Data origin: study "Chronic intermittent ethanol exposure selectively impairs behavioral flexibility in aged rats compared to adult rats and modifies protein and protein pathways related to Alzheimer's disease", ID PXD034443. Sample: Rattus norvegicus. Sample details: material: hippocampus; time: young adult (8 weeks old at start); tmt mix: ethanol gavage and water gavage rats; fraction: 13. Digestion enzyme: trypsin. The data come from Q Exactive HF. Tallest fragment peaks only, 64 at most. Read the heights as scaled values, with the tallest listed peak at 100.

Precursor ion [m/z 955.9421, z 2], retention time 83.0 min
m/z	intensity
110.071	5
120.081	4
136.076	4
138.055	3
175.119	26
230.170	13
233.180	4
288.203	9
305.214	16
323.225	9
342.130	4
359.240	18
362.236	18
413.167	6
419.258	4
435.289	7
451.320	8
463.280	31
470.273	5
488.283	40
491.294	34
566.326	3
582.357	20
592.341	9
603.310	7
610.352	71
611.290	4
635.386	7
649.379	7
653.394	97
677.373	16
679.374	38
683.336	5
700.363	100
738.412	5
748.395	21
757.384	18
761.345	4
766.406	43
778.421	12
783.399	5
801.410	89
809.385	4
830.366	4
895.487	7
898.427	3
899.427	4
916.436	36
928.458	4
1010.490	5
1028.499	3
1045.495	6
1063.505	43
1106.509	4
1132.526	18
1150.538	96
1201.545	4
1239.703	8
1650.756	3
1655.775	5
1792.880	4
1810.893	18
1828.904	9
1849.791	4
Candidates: {"(+304.21)-GTFC(+47.98)SFDTPDEAIR": "very likely, 90%"}
Monoisotopic mass: 1909.8688 Da | Precursor mass error: +0.4 ppm | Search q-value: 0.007 | Species: Rattus norvegicus | Neutral mass: 1909.870 Da
Annotated peaks: 175.119 (y(1)); 288.203 (y(2)); 359.240 (y(3)); 488.283 (y(4)); 603.310 (y(5)); 700.363 (y(6)); 801.410 (y(7)); 916.436 (y(8)); 1063.505 (y(9)); 1150.538 (y(10)); 362.236 (b(1)); 463.280 (b(2)); 610.352 (b(3)); 761.345 (b(4)); 470.273 (y(4)-H2O); 683.336 (y(6)-NH3); 783.399 (y(7)-H2O); 898.427 (y(8)-H2O); 1045.495 (y(9)-H2O); 1132.526 (y(10)-H2O); 592.341 (b(3)-H2O); 830.366 (b(5)-H2O); 435.289 (a(2)); 582.357 (a(3)); 342.130 (int(PDE)); 413.167 (int(PDEA)); 120.081 (imm. F); 305.214 (cleaved tag); 899.427 (y(8)-H2O isotope)